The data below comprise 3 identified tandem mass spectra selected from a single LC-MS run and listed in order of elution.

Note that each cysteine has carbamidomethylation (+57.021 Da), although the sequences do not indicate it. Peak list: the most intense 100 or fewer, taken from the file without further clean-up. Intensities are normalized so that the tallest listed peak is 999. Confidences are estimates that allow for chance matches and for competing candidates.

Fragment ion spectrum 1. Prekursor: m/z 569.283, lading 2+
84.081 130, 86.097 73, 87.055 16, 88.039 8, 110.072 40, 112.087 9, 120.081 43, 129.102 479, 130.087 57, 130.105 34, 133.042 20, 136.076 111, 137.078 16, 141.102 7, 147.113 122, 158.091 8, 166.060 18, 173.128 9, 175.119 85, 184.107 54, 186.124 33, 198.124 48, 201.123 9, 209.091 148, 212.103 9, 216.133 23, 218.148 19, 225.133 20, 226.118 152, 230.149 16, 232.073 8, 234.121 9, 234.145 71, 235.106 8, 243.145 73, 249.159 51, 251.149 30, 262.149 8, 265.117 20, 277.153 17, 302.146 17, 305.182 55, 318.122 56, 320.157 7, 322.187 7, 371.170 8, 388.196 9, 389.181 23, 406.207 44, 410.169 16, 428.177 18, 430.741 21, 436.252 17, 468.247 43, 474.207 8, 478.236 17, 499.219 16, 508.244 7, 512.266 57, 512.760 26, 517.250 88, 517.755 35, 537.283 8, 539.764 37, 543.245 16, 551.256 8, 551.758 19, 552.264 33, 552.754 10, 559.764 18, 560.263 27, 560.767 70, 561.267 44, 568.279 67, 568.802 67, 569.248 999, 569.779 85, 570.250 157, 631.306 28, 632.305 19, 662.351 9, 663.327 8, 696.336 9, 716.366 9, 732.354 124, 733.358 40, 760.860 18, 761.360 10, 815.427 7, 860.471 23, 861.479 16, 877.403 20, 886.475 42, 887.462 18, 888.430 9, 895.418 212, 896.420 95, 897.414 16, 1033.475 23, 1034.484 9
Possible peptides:
1. NKYTYYASK: high, 99%
PTMs: none | Measured neutral mass: 1136.551 Da
Peak assignments:
Imm-K-NH3 84.081
a1 87.055
y1-H2O 129.102
y1-NH3 130.087
y1-H2O iso1 130.105
Imm-Y 136.076
Imm-Y iso1 137.078
y1 147.113
y2-H2O 216.133
b2-H2O 225.133
b2-NH3 226.118
y2 234.145
b2 243.145
y3 305.182
b3-H2O 388.196
b3-NH3 389.181
b3 406.207
y4 468.247
int. TYYA 499.219
prec-NH3++ 560.767
prec-NH3++ iso1 561.267
y5 631.306
y5 iso1 632.305
y6 732.354
y6 iso1 733.358
y7-H2O 877.403
y7 895.418
y7 iso1 896.420

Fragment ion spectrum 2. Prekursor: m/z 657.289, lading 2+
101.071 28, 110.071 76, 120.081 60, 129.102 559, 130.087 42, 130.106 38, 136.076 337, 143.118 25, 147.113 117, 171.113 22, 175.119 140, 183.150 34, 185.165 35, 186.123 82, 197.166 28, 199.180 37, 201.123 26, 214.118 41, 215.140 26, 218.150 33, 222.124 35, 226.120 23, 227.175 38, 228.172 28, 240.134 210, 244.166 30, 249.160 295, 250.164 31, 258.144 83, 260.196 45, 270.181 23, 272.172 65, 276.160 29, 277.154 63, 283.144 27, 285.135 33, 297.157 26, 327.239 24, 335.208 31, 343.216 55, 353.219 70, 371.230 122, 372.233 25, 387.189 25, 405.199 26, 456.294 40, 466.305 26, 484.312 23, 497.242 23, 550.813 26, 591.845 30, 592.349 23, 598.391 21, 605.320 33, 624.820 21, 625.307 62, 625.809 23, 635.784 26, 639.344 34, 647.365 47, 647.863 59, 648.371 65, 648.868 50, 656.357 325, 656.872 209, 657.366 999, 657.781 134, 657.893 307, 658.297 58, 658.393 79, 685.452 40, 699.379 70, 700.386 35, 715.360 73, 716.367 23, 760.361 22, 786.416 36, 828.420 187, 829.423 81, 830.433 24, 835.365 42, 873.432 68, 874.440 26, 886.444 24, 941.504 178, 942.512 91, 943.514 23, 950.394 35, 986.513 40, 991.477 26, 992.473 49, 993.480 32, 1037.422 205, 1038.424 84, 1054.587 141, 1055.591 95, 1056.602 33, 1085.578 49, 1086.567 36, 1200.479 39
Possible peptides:
1. LYSDDDSLEEK: high, 99%
PTMs: none | Measured neutral mass: 1312.563 Da
Peak assignments:
y1-H2O 129.102
y1-NH3 130.087
y1-H2O iso1 130.106
Imm-Y 136.076
y1 147.113
a2 249.160
a2 iso1 250.164
y2-H2O 258.144
y2 276.160
b2 277.154
y3-H2O 387.189
y3 405.199
y5 605.320
y7 835.365
y8 950.394
y9 1037.422
y9 iso1 1038.424
y10 1200.479
Another precursor seems to contribute: EKLIENEIAPR, 2+, precursor 656.37. Ions: y1 175.119, y2 272.172, b3 371.230, y4 456.294, b4 484.312, y6 699.379, y7 828.420, y8 941.504, y9 1054.587

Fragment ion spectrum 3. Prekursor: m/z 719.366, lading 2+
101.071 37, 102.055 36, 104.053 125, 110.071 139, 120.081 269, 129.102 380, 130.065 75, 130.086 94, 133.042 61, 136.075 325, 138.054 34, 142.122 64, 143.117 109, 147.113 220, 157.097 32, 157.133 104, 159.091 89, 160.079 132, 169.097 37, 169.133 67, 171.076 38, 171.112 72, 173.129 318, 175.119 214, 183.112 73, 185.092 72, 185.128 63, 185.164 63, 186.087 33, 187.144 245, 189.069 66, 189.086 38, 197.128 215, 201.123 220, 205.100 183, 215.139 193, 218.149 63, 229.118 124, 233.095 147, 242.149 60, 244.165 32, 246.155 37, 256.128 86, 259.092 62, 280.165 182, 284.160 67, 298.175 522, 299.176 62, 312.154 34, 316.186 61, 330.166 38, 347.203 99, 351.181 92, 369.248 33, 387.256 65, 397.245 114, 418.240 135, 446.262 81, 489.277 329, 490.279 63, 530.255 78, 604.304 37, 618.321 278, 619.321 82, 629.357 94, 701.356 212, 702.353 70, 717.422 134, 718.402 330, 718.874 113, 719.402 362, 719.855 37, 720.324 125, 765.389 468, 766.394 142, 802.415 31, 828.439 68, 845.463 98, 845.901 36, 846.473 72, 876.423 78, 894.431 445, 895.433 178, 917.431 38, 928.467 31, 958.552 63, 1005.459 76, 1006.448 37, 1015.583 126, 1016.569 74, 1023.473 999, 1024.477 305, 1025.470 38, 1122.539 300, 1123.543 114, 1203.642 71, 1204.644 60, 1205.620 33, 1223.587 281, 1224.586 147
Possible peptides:
1. LTTVEEFEAATAR: high, 99%
PTMs: none | Measured neutral mass: 1436.717 Da
Peak assignments:
Imm-E 102.055
Imm-F 120.081
int. TV-CO 173.129
y1 175.119
int. TV-H2O 183.112
a2 187.144
b2-H2O 197.128
int. TV 201.123
b2 215.139
int. VE 229.118
y2 246.155
int. EE 259.092
b3-H2O 298.175
b3-H2O iso1 299.176
int. TVE-H2O 312.154
b3 316.186
int. TVE 330.166
y3 347.203
b4-H2O 397.245
y4 418.240
y5 489.277
y5 iso1 490.279
y6 618.321
y6 iso1 619.321
y7 765.389
y7 iso1 766.394
y8-H2O 876.423
y8 894.431
y8 iso1 895.433
y9-H2O 1005.459
y9-NH3 1006.448
y9 1023.473
y9 iso1 1024.477
y10 1122.539
y10 iso1 1123.543
y11 1223.587
y11 iso1 1224.586

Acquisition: Peptides were produced with trypsin as the protease.